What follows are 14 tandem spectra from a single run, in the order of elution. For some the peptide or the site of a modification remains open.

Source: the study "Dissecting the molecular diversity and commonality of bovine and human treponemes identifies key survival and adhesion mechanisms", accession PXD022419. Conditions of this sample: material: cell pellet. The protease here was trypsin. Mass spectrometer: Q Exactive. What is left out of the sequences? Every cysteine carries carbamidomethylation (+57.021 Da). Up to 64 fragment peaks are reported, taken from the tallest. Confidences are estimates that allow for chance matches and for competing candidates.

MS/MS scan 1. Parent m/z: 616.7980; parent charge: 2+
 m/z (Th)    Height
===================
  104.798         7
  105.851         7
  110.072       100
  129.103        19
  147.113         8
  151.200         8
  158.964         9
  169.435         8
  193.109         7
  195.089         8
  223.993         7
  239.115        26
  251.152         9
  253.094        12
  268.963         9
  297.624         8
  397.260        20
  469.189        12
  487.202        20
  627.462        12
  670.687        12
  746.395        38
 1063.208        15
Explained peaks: y1+ +K at 147.113; y3+ +HL at 397.260; y6+ +PHD at 746.395; b4+ at 487.202; y1-H2O+ at 129.103; b4-H2O+ at 469.189; internal TH at 239.115; internal HL at 251.152; internal HD at 253.094; imm. H at 110.072
Shortlist:
1. M[Oxidation]THTPHDHLK (90%)
Mods: oxidation on M1
Precursor mass error: +3.8 ppm
Share of listed intensity explained: 70%
Bond coverage: 3 of 9
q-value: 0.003
Protein: Ornithine carbamoyltransferase (HMPREF9195_01151, A0AA87TEX5)
Location: 36-45
Measured neutral mass: 1231.581 Da

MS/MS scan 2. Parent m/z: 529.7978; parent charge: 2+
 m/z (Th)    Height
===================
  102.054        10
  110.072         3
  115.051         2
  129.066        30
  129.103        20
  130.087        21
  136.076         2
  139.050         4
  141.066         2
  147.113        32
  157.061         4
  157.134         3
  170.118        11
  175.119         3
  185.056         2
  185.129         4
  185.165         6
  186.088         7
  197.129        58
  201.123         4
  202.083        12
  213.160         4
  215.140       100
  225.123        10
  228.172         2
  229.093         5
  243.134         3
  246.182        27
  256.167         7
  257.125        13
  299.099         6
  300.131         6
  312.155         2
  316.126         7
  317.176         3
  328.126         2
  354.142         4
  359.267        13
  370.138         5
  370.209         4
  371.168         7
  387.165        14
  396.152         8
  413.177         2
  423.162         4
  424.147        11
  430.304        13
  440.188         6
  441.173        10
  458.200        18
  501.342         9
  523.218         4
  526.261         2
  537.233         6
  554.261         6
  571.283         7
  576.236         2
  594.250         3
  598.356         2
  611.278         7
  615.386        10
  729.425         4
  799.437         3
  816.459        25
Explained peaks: y1+ +K at 147.113; y2+ +V at 246.182; y3+ +I at 359.267; y4+ +A at 430.304; y5+ +A at 501.342; y6+ +N at 615.386; y7+ +N at 729.425; y8+ +S at 816.459; b2+ +EI at 243.134; y1-H2O+ at 129.103; y1-NH3+ at 130.087; y2-H2O+ at 228.172; y6-NH3+ at 598.356; y8-NH3+ at 799.437; b2-H2O+ at 225.123; b3-H2O+ at 312.155; b6-H2O+ at 611.278; a1+ at 102.054; a2+ at 215.140; internal AI-CO at 157.134; internal AI at 185.129; internal IV-CO at 185.165; internal NA at 186.088; internal IS at 201.123; internal SN at 202.083; internal IV at 213.160; internal NN at 229.093; internal AAI at 256.167; internal NAA at 257.125; internal NNA at 300.131; internal SNN at 316.126; internal NAAI at 370.209; internal NNAA at 371.168; internal SNNA at 387.165
Shortlist:
1. EISNNAAIVK (99%)
Mods: none
Precursor mass error: +4.0 ppm
Share of listed intensity explained: 64%
Bond coverage: 8 of 9
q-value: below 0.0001
Protein: Methyl-accepting chemotaxis protein (HMPREF9195_01046, A0AA87TF93)
Location: 405-414
Measured neutral mass: 1057.581 Da

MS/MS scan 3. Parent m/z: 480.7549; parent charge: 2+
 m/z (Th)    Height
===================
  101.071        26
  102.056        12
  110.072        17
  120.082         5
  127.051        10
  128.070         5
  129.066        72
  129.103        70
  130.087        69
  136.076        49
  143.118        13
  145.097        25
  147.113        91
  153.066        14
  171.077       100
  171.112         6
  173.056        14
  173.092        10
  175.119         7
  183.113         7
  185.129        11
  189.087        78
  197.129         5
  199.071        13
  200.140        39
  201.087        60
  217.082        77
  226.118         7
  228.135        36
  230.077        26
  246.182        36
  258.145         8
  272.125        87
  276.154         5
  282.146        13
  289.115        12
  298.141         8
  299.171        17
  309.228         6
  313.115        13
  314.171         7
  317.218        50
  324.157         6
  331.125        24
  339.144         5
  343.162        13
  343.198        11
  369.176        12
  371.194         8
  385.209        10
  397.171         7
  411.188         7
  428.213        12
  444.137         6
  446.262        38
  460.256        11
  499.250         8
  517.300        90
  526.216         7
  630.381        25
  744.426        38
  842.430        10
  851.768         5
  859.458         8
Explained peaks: y1+ +K at 147.113; y2+ +V at 246.182; y3+ +A at 317.218; y4+ +E at 446.262; y5+ +A at 517.300; y6+ +L at 630.381; y7+ +N at 744.426; y8+ +D at 859.458; b2+ +TD at 217.082; b3+ +N at 331.125; y1-H2O+ at 129.103; y1-NH3+ at 130.087; y8-NH3+ at 842.430; b2-H2O+ at 199.071; b3-H2O+ at 313.115; a2+ at 189.087; internal AV-CO at 143.118; internal AV at 171.112; internal AE-CO at 173.092; internal LA at 185.129; internal NL-CO at 200.140; internal AE at 201.087; internal NL at 228.135; internal DN at 230.077; internal AEA at 272.125; internal NLA at 299.171; internal LAE at 314.171; internal DNL at 343.162; internal AEAV at 371.194; internal LAEA at 385.209; internal NLAE at 428.213; imm. E at 102.056
Shortlist:
1. TDNLAEAVK (99%)
Mods: none
Precursor mass error: +3.0 ppm
Share of listed intensity explained: 69%
Bond coverage: 8 of 8
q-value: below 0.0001
Protein: P83100 family protein (HMPREF9195_00864, A0AA87NV34)
Location: 584-592
Measured neutral mass: 959.495 Da

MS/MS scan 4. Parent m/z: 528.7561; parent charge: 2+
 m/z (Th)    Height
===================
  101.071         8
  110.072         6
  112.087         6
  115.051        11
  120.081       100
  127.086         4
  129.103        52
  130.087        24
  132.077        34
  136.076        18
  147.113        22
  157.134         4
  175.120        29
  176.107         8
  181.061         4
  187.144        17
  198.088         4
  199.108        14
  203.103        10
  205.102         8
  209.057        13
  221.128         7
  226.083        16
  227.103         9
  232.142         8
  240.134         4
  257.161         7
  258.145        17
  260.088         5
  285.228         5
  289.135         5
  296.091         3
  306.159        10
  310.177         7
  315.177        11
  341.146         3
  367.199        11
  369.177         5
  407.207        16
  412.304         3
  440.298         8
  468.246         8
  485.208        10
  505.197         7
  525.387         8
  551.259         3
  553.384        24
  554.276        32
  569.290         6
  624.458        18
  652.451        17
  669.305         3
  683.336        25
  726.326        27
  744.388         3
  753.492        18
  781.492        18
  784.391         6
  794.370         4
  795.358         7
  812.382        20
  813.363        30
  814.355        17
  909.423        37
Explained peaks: y1+ +K at 147.113; y2+ +Y at 310.177; y3+ +G at 367.199; y4+ +T at 468.246; y5+ +T at 569.290; y6+ +N at 683.336; y7+ +E at 812.382; y8+ +P at 909.423; y1-H2O+ at 129.103; y1-NH3+ at 130.087; y7-H2O+ at 794.370; y7-NH3+ at 795.358; internal PEN at 341.146; imm. F at 120.081; imm. Y at 136.076
Shortlist:
1. FPENTTGYK (99%)
Mods: none
Precursor mass error: +5.0 ppm
Share of listed intensity explained: 38%
Bond coverage: 8 of 8
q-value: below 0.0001
Protein: Xaa-Pro aminopeptidase (HMPREF9195_01675, A0AA87NM14)
Location: 433-441
Measured neutral mass: 1055.498 Da
Probable second peptide in the scan: NQSGDFTMR (2+), giving y1+ at 175.120; y2+ at 306.159; y3+ at 407.207; y4+ at 554.276; y5+ at 669.305; y6+ at 726.326

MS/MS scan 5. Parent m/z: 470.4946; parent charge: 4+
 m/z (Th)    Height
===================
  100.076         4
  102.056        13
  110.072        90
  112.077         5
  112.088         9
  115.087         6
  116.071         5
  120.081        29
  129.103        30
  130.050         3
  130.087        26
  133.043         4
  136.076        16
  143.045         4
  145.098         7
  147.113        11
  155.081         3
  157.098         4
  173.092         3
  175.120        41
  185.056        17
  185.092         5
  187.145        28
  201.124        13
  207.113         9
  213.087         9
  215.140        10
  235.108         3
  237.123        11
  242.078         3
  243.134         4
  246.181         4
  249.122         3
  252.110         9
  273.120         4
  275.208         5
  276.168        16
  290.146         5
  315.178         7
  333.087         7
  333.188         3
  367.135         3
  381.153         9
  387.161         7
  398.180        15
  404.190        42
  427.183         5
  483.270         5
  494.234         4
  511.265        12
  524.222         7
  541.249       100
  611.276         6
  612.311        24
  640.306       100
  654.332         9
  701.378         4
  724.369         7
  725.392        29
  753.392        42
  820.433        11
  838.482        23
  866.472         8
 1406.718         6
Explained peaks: y1+ +K at 147.113; y2+ +V at 246.181; b13++ at 724.369; y1-H2O+ at 129.103; y1-NH3+ at 130.087; b2-H2O+ at 185.092; imm. E at 102.056; imm. H at 110.072; imm. F at 120.081
Shortlist:
1. TTATSFETLKEHTGEVK (60%)
Measured neutral mass: 1877.949 Da

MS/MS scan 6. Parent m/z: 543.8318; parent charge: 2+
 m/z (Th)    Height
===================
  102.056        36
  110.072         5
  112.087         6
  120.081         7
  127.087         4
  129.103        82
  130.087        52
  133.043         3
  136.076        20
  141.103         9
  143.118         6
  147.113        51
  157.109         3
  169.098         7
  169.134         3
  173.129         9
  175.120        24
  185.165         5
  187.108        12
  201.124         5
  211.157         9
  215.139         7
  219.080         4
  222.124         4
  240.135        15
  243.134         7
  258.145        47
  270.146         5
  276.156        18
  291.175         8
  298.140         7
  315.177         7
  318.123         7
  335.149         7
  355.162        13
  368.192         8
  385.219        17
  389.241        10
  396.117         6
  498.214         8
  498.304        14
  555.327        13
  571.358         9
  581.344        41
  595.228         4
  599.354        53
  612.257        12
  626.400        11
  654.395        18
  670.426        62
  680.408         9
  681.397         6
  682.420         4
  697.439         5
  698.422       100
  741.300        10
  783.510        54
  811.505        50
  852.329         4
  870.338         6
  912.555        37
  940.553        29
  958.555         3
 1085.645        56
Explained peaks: y1+ +K at 147.113; y2+ +E at 276.156; y3+ +L at 389.241; b3+ +RVE at 385.219; b4+ +I at 498.304; b5+ +T at 599.354; b6+ +V at 698.422; b7+ +L at 811.505; b8+ +E at 940.553; y1-H2O+ at 129.103; y1-NH3+ at 130.087; y2-H2O+ at 258.145; b3-NH3+ at 368.192; b5-H2O+ at 581.344; b5-H2O++ at 291.175; b6-H2O+ at 680.408; b6-NH3+ at 681.397; a5+ at 571.358; a6+ at 670.426; a7+ at 783.510; a8+ at 912.555; internal TV-CO at 173.129; internal TV at 201.124; internal IT at 215.139; internal EI at 243.134; imm. E at 102.056; imm. R-NH3 at 112.087
Shortlist:
1. RVEITVLEK (99%)
Mods: none
Precursor mass error: +4.2 ppm
Share of listed intensity explained: 70%
Bond coverage: 6 of 8
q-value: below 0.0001
Protein: OmpA-like domain-containing protein (HMPREF9195_01671, A0AA87NRK1)
Location: 426-434
Measured neutral mass: 1085.649 Da

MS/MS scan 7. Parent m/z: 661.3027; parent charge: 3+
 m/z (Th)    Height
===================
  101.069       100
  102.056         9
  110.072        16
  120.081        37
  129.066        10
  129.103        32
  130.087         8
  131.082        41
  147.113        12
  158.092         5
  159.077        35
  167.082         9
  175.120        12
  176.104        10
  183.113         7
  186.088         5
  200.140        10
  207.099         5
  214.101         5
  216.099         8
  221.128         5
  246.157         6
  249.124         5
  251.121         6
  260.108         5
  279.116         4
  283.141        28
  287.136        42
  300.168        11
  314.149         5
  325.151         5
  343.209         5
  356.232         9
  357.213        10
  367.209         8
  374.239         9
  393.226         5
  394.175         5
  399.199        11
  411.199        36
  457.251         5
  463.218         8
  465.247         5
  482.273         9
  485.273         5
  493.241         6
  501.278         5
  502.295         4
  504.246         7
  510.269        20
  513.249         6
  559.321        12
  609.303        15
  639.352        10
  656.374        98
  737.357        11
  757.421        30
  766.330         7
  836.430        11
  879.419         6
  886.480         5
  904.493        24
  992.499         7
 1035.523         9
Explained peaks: y1+ +R at 175.120; y2+ +A at 246.157; y3+ +F at 393.226; y5+ +SE at 609.303; y6+ +Q at 737.357; y7+ +V at 836.430; b2+ +NT at 216.099; y1-NH3+ at 158.092; imm. E at 102.056; imm. F at 120.081
Shortlist:
1. NTNSANEQGTEVQSEFAR (90%)
Mods: none
Precursor mass error: +4.5 ppm
Share of listed intensity explained: 13%
Bond coverage: 7 of 17
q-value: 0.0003
Protein: Ig-like domain-containing protein (HMPREF9195_00510, A0AA87TFS6)
Location: 684-701
Measured neutral mass: 1980.886 Da
Probable second peptide in the scan: SAQMFTPGQQVK (2+), giving y1+ at 147.113; b2+ at 159.077; b3+ at 287.136; y3+ at 374.239; y5+ at 559.321; y6+ at 656.374; y7+ at 757.421; y8+ at 904.493

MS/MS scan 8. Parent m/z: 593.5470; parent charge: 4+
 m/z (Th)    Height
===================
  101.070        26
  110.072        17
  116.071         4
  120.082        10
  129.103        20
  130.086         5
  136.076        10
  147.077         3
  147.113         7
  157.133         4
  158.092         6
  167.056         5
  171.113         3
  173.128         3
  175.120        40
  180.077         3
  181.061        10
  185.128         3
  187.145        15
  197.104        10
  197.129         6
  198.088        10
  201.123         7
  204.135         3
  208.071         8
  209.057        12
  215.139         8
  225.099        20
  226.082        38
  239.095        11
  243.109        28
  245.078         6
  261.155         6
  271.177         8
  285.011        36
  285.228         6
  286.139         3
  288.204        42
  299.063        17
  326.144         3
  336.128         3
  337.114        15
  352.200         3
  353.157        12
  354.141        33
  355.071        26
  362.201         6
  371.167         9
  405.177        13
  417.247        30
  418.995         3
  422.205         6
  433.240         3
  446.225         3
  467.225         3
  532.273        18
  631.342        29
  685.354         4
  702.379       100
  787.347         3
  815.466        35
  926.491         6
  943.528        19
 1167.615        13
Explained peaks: y1+ +K at 147.113; y2+ +G at 204.135; y3+ +G at 261.155; y4+ +T at 362.201; y5+ +A at 433.240; b4+ at 446.225; b7+ +PED at 787.347; y1-H2O+ at 129.103; y1-NH3+ at 130.086; imm. Q at 101.070; imm. H at 110.072
Shortlist:
1. KETSPEDVGGM[Oxidation]HAAQGILTATGGK (90%)
Mods: oxidation on M11
Precursor mass error: +4.4 ppm
Share of listed intensity explained: 11%
Bond coverage: 7 of 23
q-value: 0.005
Protein: Pyruvate, phosphate dikinase (HMPREF9195_01459, A0AA87NQM2)
Location: 445-468
Measured neutral mass: 2370.159 Da

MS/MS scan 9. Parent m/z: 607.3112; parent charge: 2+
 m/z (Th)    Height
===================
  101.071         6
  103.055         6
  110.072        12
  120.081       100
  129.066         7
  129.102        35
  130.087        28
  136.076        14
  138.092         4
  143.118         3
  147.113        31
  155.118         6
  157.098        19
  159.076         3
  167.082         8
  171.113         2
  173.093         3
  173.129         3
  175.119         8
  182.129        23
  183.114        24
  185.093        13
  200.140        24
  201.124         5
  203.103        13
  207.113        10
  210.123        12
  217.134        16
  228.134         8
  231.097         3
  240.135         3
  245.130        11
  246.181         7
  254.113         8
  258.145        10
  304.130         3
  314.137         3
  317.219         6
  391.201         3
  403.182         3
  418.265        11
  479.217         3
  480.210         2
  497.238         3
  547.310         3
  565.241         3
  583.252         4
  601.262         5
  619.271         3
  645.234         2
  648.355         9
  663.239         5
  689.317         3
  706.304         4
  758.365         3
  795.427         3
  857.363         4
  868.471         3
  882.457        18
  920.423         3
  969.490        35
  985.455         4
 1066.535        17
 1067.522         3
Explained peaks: y1+ +K at 147.113; y2+ +V at 246.181; y3+ +A at 317.219; y4+ +T at 418.265; y5+ +E at 547.310; y6+ +T at 648.355; y7+ +F at 795.427; y8+ +S at 882.457; y9+ +S at 969.490; y10+ +P at 1066.535; b2+ +FP at 245.130; y1-H2O+ at 129.102; y1-NH3+ at 130.087; a2+ at 217.134; internal AV-CO at 143.118; internal PS-CO at 157.098; internal PS-H2O at 167.082; internal AV at 171.113; internal TA at 173.093; internal PS at 185.093; internal TE-CO at 203.103; internal TE at 231.097; internal TETA at 403.182; internal FTET at 479.217; imm. F at 120.081
Shortlist:
1. FPSSFTETAVK (99%)
Mods: none
Precursor mass error: +4.3 ppm
Share of listed intensity explained: 61%
Bond coverage: 10 of 10
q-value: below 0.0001
Protein: Flavodoxin-like domain-containing protein (HMPREF9195_00588, A0AA87THD1)
Location: 178-188
Measured neutral mass: 1212.608 Da

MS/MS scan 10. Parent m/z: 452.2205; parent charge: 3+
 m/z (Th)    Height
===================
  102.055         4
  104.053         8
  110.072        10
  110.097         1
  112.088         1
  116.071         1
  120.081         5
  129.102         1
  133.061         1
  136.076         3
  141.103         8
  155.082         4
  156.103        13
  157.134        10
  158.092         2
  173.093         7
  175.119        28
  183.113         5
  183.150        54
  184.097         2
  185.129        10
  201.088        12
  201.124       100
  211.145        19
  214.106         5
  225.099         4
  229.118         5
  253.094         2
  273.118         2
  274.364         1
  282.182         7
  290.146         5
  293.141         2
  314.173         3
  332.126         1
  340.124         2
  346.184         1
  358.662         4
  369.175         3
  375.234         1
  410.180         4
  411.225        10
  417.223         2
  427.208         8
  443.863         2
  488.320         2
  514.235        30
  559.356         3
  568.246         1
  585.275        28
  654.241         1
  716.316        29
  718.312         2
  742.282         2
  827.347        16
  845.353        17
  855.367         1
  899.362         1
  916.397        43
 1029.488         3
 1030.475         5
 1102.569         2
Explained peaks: y1+ +R at 175.119; y2+ +D at 290.146; y3+ +H at 427.208; y3++ at 214.106; y4+ +S at 514.235; y5+ +A at 585.275; y5++ at 293.141; y6+ +M at 716.316; y6++ at 358.662; y7+ +E at 845.353; y8+ +A at 916.397; y9+ +L at 1029.488; b2+ +DI at 229.118; y1-NH3+ at 158.092; y2-NH3+ at 273.118; y3-NH3+ at 410.180; y5-NH3+ at 568.246; y7-H2O+ at 827.347; y8-NH3+ at 899.362; a2+ at 201.124; internal LA-CO at 157.134; internal AE-CO at 173.093; internal IP-CO at 183.150; internal LA at 185.129; internal AE at 201.088; internal IP at 211.145; internal SH at 225.099; internal HD at 253.094; internal PLA at 282.182; internal LAE at 314.173; internal AEM at 332.126; internal SHD at 340.124; internal PLAE at 411.225; imm. E at 102.055; imm. M at 104.053; imm. H at 110.072; imm. R-NH3 at 112.088
Shortlist:
1. DIPLAEMASHDR (99%)
Mods: none
Precursor mass error: +3.7 ppm
Share of listed intensity explained: 87%
Bond coverage: 10 of 11
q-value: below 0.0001
Protein: Solute-binding protein family 5 domain-containing protein (HMPREF9195_01701, A0AA87NNS8)
Location: 218-229
Measured neutral mass: 1353.640 Da

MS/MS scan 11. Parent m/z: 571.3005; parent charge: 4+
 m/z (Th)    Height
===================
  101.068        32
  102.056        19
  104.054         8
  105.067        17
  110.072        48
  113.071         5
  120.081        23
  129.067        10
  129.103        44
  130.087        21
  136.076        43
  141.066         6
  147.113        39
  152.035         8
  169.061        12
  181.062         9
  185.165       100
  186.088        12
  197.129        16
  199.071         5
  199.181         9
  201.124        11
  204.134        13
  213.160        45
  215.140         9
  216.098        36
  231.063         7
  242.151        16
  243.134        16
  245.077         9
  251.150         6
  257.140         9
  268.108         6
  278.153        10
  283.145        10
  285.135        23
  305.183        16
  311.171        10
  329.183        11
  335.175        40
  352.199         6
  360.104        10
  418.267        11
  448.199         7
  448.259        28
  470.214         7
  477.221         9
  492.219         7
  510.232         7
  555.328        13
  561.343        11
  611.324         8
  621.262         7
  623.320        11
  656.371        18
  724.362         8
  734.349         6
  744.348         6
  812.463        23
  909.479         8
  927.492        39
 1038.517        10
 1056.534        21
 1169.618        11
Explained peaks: y1+ +K at 147.113; y4+ +NAC at 492.219; y5+ +E at 621.262; y6+ +I at 734.349; b11++ at 611.324; y1-H2O+ at 129.103; y1-NH3+ at 130.087; b6-NH3++ at 335.175; imm. E at 102.056; imm. H at 110.072
Shortlist:
1. KVVTEEIHGIDVIDIENACK (90%)
Mods: only the fixed ones
Precursor mass error: +4.6 ppm
Share of listed intensity explained: 22%
Bond coverage: 5 of 19
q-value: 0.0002
Protein: Glycine reductase (HMPREF9195_01245, A0AA87NS86)
Location: 323-342
Measured neutral mass: 2281.173 Da

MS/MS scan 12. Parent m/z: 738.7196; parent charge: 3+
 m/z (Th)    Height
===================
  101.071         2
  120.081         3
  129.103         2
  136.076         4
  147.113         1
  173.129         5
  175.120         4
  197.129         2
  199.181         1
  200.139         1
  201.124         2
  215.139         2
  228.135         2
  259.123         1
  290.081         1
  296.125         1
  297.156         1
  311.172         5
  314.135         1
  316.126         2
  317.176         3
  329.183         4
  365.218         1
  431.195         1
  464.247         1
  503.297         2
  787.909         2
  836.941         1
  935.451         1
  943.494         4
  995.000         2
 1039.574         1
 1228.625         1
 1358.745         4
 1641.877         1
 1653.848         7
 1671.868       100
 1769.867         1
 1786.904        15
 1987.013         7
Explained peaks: y1+ +R at 175.120; y4+ +QLS at 503.297; y11+ at 1358.745; y13++ +SE at 787.909; y14+ +P at 1671.868; y15+ +D at 1786.904; y16++ +V at 943.494; y17+ +T at 1987.013; b3+ +GGI at 228.135; b4+ +T at 329.183; y10-NH3+ at 1228.625; y14-H2O+ at 1653.848; y15-NH3+ at 1769.867; b4-H2O+ at 311.172; a3+ at 200.139; internal TV-CO at 173.129; internal IT-H2O at 197.129; internal TV at 201.124; internal IT at 215.139; internal PSE-H2O at 296.125; internal PSE at 314.135; imm. Q at 101.071
Shortlist:
1. GGITVDPSELSQRELEQLSR (90%)
Mods: none
Precursor mass error: +3.7 ppm
Share of listed intensity explained: 85%
Bond coverage: 8 of 19
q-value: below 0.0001
Measured neutral mass: 2213.137 Da

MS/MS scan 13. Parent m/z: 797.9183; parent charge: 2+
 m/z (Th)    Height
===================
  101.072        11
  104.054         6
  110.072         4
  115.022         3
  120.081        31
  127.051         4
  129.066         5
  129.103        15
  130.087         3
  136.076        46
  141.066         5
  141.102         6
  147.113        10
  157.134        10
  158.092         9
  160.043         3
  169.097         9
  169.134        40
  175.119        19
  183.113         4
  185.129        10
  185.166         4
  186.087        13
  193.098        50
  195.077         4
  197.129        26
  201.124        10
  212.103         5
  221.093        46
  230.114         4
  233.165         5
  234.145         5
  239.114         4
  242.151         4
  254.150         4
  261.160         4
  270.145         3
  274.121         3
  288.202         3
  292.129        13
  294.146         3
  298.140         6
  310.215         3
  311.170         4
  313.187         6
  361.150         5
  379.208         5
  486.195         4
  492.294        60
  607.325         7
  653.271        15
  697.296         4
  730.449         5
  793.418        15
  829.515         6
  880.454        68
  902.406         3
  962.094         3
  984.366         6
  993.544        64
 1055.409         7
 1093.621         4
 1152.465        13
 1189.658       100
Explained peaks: y1+ +R at 175.119; y3+ +GF at 379.208; y4+ +L at 492.294; y5+ +D at 607.325; y7+ +SV at 793.418; y8+ +S at 880.454; y9+ +I at 993.544; y11+ +PV at 1189.658; b2+ +GY at 221.093; b3+ +A at 292.129; y1-NH3+ at 158.092; b3-H2O+ at 274.121; b5-NH3+ at 486.195; a2+ at 193.098; internal PV-CO at 169.134; internal IS-H2O at 183.113; internal AN at 186.087; internal PV at 197.129; internal IS at 201.124; internal NP at 212.103; internal PVI at 310.215; internal NPV at 311.170; imm. F at 120.081; imm. Y at 136.076
Shortlist:
1. GYANPVISSVDLGFR (99%)
Mods: none
Precursor mass error: +4.3 ppm
Share of listed intensity explained: 73%
Bond coverage: 10 of 14
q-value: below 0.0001
Protein: BIG2 domain-containing protein (HMPREF9195_01118, A0AA87TEW6)
Location: 691-705
Measured neutral mass: 1593.822 Da

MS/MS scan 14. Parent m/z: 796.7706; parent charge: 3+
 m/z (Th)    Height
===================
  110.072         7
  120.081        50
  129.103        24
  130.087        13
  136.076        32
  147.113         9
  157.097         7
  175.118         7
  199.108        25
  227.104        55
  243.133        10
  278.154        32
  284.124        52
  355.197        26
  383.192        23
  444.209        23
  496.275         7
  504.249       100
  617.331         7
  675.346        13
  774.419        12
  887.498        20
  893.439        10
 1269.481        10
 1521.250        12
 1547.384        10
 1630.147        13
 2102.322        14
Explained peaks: y1+ +K at 147.113; y2+ +M at 278.154; y4+ +PE at 504.249; y5+ +I at 617.331; y7+ +EF at 893.439; b6+ at 675.346; b7+ +V at 774.419; b8+ +L at 887.498; y1-H2O+ at 129.103; y1-NH3+ at 130.087; internal GV at 157.097; internal PE-CO at 199.108; internal PE at 227.104; internal IE at 243.133; internal PEG at 284.124; internal PEGV at 383.192; internal PEGVI at 496.275; imm. F at 120.081
Shortlist:
1. KENFGVVLIPEGVIEFIPEMK (90%)
Mods: none
Precursor mass error: +3.7 ppm
Share of listed intensity explained: 75%
Bond coverage: 8 of 20
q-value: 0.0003
Protein: Pyrophosphate--fructose 6-phosphate 1-phosphotransferase (pfp, A0AA87TFM1)
Location: 301-321
Measured neutral mass: 2387.290 Da